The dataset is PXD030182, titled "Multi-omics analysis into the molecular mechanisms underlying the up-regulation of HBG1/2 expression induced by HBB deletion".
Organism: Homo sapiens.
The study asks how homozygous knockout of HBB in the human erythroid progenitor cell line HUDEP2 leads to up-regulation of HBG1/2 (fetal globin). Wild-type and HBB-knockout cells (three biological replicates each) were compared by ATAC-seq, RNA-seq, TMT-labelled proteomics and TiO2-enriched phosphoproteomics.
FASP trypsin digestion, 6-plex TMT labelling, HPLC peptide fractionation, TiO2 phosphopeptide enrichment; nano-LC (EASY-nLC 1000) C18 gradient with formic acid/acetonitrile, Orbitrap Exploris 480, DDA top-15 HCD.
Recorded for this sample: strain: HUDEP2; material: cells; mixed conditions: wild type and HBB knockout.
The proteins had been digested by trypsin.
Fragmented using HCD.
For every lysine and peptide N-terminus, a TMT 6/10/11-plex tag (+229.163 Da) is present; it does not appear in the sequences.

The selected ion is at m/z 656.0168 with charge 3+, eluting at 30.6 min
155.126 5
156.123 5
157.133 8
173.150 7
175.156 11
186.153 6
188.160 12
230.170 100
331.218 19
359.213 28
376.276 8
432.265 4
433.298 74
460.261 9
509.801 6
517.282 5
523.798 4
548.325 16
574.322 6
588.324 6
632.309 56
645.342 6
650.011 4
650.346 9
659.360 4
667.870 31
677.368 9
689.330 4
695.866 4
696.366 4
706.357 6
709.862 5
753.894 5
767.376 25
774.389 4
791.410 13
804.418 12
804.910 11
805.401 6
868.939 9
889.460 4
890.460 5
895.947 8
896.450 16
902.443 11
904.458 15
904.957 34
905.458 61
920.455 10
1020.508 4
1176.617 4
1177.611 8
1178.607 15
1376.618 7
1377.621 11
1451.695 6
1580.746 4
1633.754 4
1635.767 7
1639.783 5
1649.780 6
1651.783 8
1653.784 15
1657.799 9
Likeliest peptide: ETGDGKENEDGK (confident, 99%)
Modifications: only the fixed ones
Mass error: +1.3 ppm
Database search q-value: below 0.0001
Protein match: High mobility group nucleosome-binding domain-containing protein 5 (HMGN5, P82970)
Species: Homo sapiens
Measured neutral mass: 1965.029 Da
Peaks accounted for:
cleaved tag: 230.170
a1: 331.218
b1: 359.213
y1: 376.276
a2: 432.265
y2: 433.298
b2: 460.261
b3: 517.282
b6++: 523.798
y3: 548.325
b7++: 588.324
b4: 632.309
b8++: 645.342
parent-H2O+++: 650.011
parent-NH3+++: 650.346
y4-H2O: 659.360
y8++: 667.870
y4: 677.368
b5: 689.330
b9++: 709.862
y10++: 753.894
b10++: 767.376
y5-NH3: 774.389
y5: 791.410
y11++: 804.418
y6-H2O: 902.443
y6: 920.455